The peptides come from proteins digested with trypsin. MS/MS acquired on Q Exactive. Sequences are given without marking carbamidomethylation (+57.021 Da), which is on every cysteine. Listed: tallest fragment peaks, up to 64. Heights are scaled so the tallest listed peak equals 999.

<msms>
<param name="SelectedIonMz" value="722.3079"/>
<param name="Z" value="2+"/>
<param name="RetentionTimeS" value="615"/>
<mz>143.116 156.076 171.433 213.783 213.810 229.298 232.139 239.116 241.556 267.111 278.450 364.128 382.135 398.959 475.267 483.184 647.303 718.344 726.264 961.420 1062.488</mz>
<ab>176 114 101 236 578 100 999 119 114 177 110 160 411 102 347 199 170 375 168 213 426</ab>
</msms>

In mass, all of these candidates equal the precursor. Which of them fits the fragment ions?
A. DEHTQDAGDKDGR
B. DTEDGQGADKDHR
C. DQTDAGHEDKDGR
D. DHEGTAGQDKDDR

The peptide is DEHTQDAGDKDGR (A).

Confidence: 0.99
Labelled peaks: 232.139 = y2, 364.128 = b3-H2O, 382.135 = b3, 475.267 = y4, 483.184 = b4, 647.303 = y6, 718.344 = y7, 726.264 = b6, 961.420 = y9, 1062.488 = y10